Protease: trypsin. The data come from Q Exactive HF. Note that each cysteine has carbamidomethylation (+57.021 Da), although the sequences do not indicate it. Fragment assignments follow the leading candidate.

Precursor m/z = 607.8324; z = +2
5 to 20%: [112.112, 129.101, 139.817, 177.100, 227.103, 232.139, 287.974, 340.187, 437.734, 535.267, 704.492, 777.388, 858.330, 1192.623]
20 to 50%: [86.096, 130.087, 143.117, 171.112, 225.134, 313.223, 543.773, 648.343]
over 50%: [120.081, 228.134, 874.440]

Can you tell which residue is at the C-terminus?
R = arginine.

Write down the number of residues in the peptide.
Residue count: 11.

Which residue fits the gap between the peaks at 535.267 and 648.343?
The difference is 113.076, which corresponds to leucine or isoleucine (L/I), residue mass 113.084.

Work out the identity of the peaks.
535.267 = y4, 648.343 = y5 +I, 777.388 = y6 +E, 874.440 = y7 +P, 437.734 = y7^2, 171.112 = b2 +VA, 228.134 = b3 +G, 143.117 = a2, 227.103 = PE internal, 340.187 = IPE internal, 86.096 = immonium L/I

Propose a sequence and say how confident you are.
1. VAGIPEIISCR (0.99)